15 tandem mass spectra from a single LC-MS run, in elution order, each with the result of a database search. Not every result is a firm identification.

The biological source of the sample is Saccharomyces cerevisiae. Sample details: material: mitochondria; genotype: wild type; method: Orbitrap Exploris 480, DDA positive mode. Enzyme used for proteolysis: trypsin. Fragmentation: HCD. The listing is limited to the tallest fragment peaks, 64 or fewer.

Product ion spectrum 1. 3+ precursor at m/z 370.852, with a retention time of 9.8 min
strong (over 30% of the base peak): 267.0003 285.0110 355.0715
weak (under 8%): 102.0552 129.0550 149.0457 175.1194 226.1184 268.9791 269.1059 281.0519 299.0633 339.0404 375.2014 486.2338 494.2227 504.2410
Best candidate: MHPQLEAER, 90%
Bond coverage: 5 of 8
Fragment assignments: {"102.06": "immonium E", "175.12": "y1", "269.11": "b2", "375.20": "y3", "486.23": "y4-18", "494.22": "b4", "504.24": "y4"}

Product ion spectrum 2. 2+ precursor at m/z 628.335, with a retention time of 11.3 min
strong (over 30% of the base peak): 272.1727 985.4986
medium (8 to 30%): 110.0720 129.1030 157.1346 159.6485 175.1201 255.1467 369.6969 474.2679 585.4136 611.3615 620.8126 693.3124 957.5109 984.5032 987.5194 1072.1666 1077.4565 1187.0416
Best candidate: ALANTRPMEPR, 60%
Fragment assignments: {"157.13": "a2", "175.12": "y1", "255.15": "y2-17", "272.17": "y2", "984.50": "b9"}

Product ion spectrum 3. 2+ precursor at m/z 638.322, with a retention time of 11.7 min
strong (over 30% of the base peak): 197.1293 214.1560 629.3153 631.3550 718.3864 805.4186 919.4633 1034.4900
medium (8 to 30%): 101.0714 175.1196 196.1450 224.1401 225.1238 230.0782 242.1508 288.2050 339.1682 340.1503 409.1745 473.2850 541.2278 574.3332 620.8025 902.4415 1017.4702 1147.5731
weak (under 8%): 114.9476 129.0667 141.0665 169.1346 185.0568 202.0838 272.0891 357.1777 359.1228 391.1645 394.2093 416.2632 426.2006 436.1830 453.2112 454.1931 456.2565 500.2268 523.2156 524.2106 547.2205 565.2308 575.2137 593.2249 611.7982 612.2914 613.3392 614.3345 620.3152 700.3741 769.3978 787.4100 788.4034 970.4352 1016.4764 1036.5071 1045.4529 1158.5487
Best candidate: QLDNSSGTGQLR, 99%
Bond coverage: 11 of 11
Fragment assignments: {"101.07": "a1", "175.12": "y1", "202.08": "internal-NS", "214.16": "a2", "224.14": "b2-18", "225.12": "b2-17", "230.08": "internal-DN", "242.15": "b2", "288.21": "y2", "339.17": "b3-18", "340.15": "b3-17", "357.18": "b3", "394.21": "y8-18^2", "416.26": "y3", "453.21": "b4-18", "454.19": "b4-17", "456.26": "y4-17", "473.29": "y4", "541.23": "b5-17", "574.33": "y5", "613.34": "y6-18", "629.32": "p-18^2", "631.36": "y6", "700.37": "y7-18", "718.39": "y7", "787.41": "y8-18", "805.42": "y8", "902.44": "y9-17", "919.46": "y9", "970.44": "b10-18", "1016.48": "y10-18", "1017.47": "y10-17", "1034.49": "y10", "1147.57": "y11"}

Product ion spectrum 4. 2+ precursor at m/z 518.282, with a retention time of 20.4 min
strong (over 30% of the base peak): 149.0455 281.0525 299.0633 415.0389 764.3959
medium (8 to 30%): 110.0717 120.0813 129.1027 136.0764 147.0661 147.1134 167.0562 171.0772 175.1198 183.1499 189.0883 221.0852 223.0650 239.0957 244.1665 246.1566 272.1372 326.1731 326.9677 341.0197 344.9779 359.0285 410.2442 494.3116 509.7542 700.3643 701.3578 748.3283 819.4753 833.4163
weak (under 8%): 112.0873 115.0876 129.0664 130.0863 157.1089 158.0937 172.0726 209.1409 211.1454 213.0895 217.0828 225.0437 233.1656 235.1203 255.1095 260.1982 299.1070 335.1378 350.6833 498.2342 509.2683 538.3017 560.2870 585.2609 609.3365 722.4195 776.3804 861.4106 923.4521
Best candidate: TDPLDPHIK, 90%
Bond coverage: 6 of 8
Fragment assignments: {"110.07": "immonium H", "129.10": "y1-18", "130.09": "y1-17", "147.11": "y1", "189.09": "a2", "217.08": "b2", "260.20": "y2", "410.24": "y7^2", "494.31": "y4", "609.34": "y5", "722.42": "y6", "819.48": "y7"}
Probably co-isolated: RDPESYLR [z=2] - y1 175.12, b2 272.14, b4 498.23, y4 538.30, b5 585.26, b6 748.33, y6 764.40, b7 861.41

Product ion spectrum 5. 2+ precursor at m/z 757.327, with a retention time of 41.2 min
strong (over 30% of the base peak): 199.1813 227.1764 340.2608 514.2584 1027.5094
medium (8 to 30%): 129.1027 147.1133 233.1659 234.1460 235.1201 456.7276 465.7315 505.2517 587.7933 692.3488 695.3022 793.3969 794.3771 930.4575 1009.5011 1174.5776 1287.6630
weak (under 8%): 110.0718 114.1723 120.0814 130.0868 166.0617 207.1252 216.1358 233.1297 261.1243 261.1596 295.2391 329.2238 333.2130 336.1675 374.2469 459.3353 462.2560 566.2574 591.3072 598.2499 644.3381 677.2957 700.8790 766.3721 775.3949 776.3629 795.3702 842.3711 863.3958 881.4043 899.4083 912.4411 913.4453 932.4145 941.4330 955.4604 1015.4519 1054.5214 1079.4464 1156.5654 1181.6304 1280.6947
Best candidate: SSPYFTYEM[+15.9949]MNK, 60% or SSPYFTYEMM[+15.9949]NK, 30%
Too few site-determining ions to place the modification firmly.
Fragment assignments (top candidate): {"120.08": "immonium F", "129.10": "y1-18", "130.09": "y1-17", "147.11": "y1", "261.16": "y2", "1015.45": "y8-64", "1079.45": "y8"}

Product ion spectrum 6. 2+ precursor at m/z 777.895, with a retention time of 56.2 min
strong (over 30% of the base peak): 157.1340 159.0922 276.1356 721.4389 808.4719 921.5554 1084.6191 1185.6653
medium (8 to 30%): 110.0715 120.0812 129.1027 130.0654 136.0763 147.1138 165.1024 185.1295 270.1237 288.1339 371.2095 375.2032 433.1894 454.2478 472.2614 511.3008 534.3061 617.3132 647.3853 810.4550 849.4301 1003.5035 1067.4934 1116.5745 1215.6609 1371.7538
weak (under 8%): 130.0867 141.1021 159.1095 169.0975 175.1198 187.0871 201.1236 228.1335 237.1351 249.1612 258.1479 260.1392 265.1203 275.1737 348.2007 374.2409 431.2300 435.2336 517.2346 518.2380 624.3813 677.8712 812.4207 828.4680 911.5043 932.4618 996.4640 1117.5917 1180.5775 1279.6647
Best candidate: FQVLAM[+15.9949]GGNELGFR, 90%
Bond coverage: 6 of 13
Fragment assignments: {"120.08": "immonium F", "175.12": "y1", "276.14": "b2", "375.20": "b3", "849.43": "y8", "932.46": "y9-64", "996.46": "y9", "1003.50": "y10-64", "1067.49": "y10", "1180.58": "y11", "1215.66": "y12-64", "1279.66": "y12"}

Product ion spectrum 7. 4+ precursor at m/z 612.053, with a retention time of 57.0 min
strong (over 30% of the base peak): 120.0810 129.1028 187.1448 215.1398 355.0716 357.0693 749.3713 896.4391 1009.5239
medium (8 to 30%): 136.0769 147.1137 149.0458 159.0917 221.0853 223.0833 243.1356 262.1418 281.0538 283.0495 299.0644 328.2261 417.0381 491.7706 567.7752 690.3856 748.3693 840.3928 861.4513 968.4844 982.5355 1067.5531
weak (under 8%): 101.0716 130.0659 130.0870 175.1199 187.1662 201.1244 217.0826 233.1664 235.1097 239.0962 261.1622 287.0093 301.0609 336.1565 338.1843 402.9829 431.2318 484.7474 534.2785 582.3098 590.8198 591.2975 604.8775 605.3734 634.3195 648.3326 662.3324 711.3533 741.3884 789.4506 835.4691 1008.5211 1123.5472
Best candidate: IKDSFNGSDWEVVKEEMIYR, 90%
Bond coverage: 9 of 19
Fragment assignments: {"120.08": "immonium F", "136.08": "immonium Y", "159.09": "immonium W", "175.12": "y1", "338.18": "y2", "484.75": "y7^2", "534.28": "y8^2", "582.31": "y4", "648.33": "y10^2", "711.35": "y5", "741.39": "y11^2", "840.39": "y6", "968.48": "y7", "1067.55": "y8"}
Probably co-isolated: TLLFSATLDDK [z=2] - y1 147.11, b2 215.14, y2 262.14, b3 328.23, y5 591.30, y6 662.33, y7 749.37, y8 896.44, y9 1009.52

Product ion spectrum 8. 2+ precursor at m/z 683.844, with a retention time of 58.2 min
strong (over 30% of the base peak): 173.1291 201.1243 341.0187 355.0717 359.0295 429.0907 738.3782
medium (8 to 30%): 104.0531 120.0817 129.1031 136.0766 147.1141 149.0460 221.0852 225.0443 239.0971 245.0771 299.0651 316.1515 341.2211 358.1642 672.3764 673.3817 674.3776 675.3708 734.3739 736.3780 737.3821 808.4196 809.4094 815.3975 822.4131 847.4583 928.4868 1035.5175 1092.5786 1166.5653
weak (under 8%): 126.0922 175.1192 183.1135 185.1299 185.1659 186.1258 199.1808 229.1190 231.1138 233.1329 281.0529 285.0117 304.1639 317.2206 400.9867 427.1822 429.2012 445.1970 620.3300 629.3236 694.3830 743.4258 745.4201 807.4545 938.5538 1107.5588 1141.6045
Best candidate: SIMGMLNSEGLSK, 99%
Bond coverage: 6 of 12
Fragment assignments: {"104.05": "immonium M", "129.10": "y1-18", "147.11": "y1", "173.13": "a2", "183.11": "b2-18", "201.12": "b2", "620.33": "y6", "734.37": "y7", "847.46": "y8", "1035.52": "y10", "1166.57": "y11"}
Probably co-isolated: SLDELAPLMM[+15.9949]TK [z=2] - b3 316.15, b4 445.20, b6 629.32, y6 736.38

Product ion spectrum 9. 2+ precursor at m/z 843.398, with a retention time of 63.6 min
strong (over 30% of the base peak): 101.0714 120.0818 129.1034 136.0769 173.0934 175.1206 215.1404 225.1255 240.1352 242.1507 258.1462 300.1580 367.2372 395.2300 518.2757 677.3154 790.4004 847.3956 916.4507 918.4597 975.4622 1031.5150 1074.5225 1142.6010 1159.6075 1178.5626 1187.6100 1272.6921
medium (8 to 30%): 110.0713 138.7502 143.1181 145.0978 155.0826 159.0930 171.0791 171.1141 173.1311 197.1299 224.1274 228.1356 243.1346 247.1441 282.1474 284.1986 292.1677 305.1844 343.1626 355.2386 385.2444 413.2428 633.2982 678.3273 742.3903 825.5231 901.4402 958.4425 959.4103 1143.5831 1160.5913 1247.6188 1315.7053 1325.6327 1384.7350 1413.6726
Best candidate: TATSFFDSSYQYLR, 90%
Bond coverage: 6 of 13
Fragment assignments: {"101.07": "immonium Q", "120.08": "immonium F", "136.08": "immonium Y", "145.10": "a2", "155.08": "b2-18", "173.09": "b2", "175.12": "y1", "343.16": "b4-18", "742.39": "y5", "916.45": "y7", "1178.56": "y9", "1325.63": "y10"}
Probably co-isolated: EIGILQLQIEQDTGK [z=2] - b2 243.13, b3 300.16, y3 305.18, b4 413.24, y6 677.32, y7 790.40, y8 918.46, y10 1159.61, y11 1272.69

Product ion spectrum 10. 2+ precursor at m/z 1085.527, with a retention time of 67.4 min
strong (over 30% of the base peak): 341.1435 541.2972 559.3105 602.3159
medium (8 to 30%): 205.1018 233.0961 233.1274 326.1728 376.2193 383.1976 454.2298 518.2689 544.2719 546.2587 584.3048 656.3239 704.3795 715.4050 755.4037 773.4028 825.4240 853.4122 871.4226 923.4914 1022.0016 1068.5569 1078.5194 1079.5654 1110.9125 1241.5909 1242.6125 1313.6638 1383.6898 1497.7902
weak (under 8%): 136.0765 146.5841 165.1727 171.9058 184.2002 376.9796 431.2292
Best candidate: TMTPDQIAAYESFIPETQK, 90%
Bond coverage: 6 of 18
Fragment assignments: {"136.08": "immonium Y", "205.10": "a2", "233.10": "b2", "341.14": "internal-PDQ", "376.22": "y3", "454.23": "internal-PDQI", "584.30": "y5-18", "602.32": "y5", "715.41": "y6", "1241.59": "y10", "1383.69": "y12"}

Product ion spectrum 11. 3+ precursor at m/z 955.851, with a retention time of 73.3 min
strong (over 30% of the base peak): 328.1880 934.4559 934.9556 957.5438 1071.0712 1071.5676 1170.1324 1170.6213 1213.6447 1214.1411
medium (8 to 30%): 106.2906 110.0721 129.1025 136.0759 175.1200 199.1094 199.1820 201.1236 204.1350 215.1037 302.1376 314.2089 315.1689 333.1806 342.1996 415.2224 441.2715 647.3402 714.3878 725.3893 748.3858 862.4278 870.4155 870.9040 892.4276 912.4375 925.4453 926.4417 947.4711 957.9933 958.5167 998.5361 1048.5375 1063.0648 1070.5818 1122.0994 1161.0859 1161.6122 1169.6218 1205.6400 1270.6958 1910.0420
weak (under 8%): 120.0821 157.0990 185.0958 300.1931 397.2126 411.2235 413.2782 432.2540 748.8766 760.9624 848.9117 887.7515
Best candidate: VDLISPTPELDLNRLDLVNTNTVEGK, 90%
Bond coverage: 10 of 25
Fragment assignments: {"129.10": "y1-18", "204.14": "y2", "215.10": "b2", "300.19": "a3", "315.17": "y3-18", "328.19": "b3", "333.18": "y3", "413.28": "a4", "415.22": "y4-17", "441.27": "b4", "647.34": "y6", "748.39": "y7", "862.43": "y8", "1070.58": "y19^2", "1169.62": "y21^2"}

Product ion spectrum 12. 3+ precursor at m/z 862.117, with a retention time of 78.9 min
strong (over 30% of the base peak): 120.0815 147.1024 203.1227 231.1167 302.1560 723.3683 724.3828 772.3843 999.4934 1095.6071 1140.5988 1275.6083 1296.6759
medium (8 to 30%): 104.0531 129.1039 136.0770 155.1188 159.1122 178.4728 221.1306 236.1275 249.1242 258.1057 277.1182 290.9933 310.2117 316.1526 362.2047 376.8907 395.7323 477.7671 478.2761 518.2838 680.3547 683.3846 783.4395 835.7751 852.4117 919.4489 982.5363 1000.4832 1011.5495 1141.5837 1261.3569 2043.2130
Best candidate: VMAMKPNPIILTFEFEPTYTGGK, 90%
Bond coverage: 10 of 22
Fragment assignments: {"104.05": "immonium M", "120.08": "immonium F", "129.10": "y1-18", "136.08": "immonium Y", "203.12": "a2", "221.13": "internal-TF-28", "231.12": "b2", "249.12": "internal-TF", "277.12": "internal-FE", "302.16": "b3", "362.20": "y4", "723.37": "y7", "772.38": "b7", "852.41": "y8", "982.54": "b9", "999.49": "y9", "1095.61": "b10", "1275.61": "y11"}

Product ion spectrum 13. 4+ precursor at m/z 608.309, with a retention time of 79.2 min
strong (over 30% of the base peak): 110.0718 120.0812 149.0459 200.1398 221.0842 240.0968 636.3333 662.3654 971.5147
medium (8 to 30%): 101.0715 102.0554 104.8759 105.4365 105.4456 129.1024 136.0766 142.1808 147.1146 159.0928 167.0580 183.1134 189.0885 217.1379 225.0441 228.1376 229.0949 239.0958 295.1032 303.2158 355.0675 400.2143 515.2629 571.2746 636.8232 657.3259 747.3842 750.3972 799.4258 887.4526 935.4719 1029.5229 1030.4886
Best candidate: DTVNNIFQNLLETEHPFDRK, 90%
Bond coverage: 7 of 19
Fragment assignments: {"101.07": "immonium Q", "102.06": "immonium E", "110.07": "immonium H", "120.08": "immonium F", "129.10": "y1-18", "147.11": "y1", "189.09": "a2", "200.14": "internal-NI-28", "228.14": "internal-NI", "229.09": "internal-NN", "303.22": "y2", "400.21": "y6^2", "515.26": "y8^2", "571.27": "y9-17^2", "636.33": "y10^2", "657.33": "b6", "662.37": "y5", "799.43": "y6", "887.45": "y14^2", "935.47": "y15-17^2", "1029.52": "y8"}

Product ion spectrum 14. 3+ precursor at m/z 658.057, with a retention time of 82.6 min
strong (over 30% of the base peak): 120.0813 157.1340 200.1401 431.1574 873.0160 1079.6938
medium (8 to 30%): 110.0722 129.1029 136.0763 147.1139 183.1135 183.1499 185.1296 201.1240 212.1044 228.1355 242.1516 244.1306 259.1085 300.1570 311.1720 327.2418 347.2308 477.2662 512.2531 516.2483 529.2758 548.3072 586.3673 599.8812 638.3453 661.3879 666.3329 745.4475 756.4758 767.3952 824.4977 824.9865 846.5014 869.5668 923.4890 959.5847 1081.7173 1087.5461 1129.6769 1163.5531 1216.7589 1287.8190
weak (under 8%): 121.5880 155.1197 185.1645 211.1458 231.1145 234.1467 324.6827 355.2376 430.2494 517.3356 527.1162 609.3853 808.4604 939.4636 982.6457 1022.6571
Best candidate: NLPNVFAHPLIVANALIR, 90%
Bond coverage: 9 of 17
Fragment assignments: {"110.07": "immonium H", "120.08": "immonium F", "200.14": "a2", "228.14": "b2", "311.17": "internal-PNV", "529.28": "internal-PNVFA", "586.37": "y5", "756.48": "y7", "824.50": "y15^2", "869.57": "y8", "873.02": "y16^2", "982.65": "y9", "1079.69": "y10", "1216.76": "y11", "1287.82": "y12"}

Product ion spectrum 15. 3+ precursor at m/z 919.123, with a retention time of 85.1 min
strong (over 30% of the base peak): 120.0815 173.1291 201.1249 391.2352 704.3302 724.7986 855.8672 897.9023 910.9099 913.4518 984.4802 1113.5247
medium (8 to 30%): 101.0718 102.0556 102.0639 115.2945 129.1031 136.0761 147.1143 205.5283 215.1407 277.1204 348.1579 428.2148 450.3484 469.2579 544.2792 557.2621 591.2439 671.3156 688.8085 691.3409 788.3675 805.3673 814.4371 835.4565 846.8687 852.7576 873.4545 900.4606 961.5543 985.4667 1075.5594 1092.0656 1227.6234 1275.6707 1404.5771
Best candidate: SLEQDKLSDKEQQLEAELSDFFR, 90%
Bond coverage: 8 of 22
Fragment assignments: {"101.07": "immonium Q", "102.06": "immonium E", "120.08": "immonium F", "173.13": "a2", "201.12": "b2", "469.26": "y3", "557.26": "y9^2", "671.32": "y5", "814.44": "b7", "913.45": "y7", "984.48": "y8", "1092.07": "y18^2", "1113.52": "y9"}